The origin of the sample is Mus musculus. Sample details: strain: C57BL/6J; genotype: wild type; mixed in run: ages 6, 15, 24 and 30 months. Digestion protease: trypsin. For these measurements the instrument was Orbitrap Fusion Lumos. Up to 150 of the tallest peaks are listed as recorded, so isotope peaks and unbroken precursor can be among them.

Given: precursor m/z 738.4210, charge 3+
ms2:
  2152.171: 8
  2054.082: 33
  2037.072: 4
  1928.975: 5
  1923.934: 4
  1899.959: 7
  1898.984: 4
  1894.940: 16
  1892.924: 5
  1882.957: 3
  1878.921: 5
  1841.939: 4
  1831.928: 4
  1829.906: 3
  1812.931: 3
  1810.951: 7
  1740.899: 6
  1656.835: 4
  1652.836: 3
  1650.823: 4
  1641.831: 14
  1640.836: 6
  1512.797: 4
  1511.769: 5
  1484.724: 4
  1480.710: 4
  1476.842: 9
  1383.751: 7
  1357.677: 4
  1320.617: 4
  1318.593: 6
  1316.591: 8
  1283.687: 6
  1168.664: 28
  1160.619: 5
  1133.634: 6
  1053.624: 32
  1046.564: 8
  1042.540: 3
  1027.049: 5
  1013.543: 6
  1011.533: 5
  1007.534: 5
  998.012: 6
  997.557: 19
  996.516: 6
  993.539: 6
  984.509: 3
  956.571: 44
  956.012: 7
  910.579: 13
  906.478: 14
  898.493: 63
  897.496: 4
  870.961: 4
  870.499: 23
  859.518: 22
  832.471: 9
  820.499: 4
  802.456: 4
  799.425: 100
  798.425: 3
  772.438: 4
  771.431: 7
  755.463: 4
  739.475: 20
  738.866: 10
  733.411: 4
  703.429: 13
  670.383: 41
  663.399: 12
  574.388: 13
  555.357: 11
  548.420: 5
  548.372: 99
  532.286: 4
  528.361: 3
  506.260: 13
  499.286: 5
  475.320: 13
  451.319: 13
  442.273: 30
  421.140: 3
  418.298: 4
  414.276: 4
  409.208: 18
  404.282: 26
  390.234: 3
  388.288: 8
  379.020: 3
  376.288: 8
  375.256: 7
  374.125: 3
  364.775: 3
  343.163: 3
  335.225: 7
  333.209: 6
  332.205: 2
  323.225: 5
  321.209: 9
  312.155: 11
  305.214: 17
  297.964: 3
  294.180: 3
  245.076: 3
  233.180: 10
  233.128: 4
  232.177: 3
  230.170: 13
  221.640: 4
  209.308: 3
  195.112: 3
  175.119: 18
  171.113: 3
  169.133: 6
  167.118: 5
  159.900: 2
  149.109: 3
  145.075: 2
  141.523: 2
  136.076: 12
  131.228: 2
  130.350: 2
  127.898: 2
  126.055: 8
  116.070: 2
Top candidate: [TMTpro]-HIDEVVYPPPVDPK[TMTpro]
Probability: 0.99
Other possibilities: n/a
Chemical formula: C91[13C]14H163N19[15N]4O28
Calculated mass: 2212.2389 Da
Matched intensity: 49%
Bond coverage: 12 of 13
Taxon: Mus musculus
Measured neutral mass: 2212.241 Da
Fragment annotation: 451.319 -> y1+, 548.372 -> y2+, 663.399 -> y3+, 332.205 -> y3++, 859.518 -> y5+, 956.571 -> y6+, 1053.624 -> y7+, 442.273 -> b1+, 221.640 -> b1++, 555.357 -> b2+, 670.383 -> b3+, 799.425 -> b4+, 898.493 -> b5+, 997.557 -> b6+, 499.286 -> b6++, 1160.619 -> b7+, 414.276 -> a1+, 771.431 -> a4+, 870.499 -> a5+, 167.118 -> internal-PP-CO, 195.112 -> internal-PP, 245.076 -> internal-DE, 294.180 -> internal-PPV, 312.155 -> internal-PVD, 409.208 -> internal-PPVD, 506.260 -> internal-PPPVD, 136.076 -> immonium Y, 305.214 -> whole tag, 772.438 -> a4+ isotope